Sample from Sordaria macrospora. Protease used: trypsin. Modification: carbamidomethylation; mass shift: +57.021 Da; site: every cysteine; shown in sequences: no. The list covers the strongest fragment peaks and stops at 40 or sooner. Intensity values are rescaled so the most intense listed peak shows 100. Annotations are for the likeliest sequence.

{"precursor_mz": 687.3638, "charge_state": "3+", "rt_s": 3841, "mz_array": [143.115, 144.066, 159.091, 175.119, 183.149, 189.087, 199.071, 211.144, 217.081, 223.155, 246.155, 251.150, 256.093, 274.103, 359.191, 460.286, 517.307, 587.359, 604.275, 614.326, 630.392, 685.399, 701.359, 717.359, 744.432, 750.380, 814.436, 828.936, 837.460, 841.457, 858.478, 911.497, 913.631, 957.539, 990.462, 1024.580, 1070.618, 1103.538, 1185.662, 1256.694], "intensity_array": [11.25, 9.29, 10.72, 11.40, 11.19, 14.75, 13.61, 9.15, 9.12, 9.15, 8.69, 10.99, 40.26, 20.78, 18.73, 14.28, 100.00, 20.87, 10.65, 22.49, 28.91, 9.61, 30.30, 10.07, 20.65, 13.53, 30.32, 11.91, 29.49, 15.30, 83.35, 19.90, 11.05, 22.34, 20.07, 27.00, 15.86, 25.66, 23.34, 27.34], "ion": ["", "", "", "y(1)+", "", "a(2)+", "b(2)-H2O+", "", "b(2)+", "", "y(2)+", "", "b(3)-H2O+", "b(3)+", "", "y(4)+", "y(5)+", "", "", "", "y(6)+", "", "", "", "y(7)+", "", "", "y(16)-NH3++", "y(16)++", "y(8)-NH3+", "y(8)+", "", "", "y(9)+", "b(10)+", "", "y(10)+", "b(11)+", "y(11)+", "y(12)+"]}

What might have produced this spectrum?
DTGIGMTKADLVNNLGTIAR
Est. probability: 99%
Could also be: none close
Further peaks fit a co-eluting peptide: SVYPAEEFLLPEPGKEVR, charge 3, m/z 687.36; its peaks: y(6)+ 685.399, y(7)+ 814.436, y(8)+ 911.497, y(9)+ 1024.580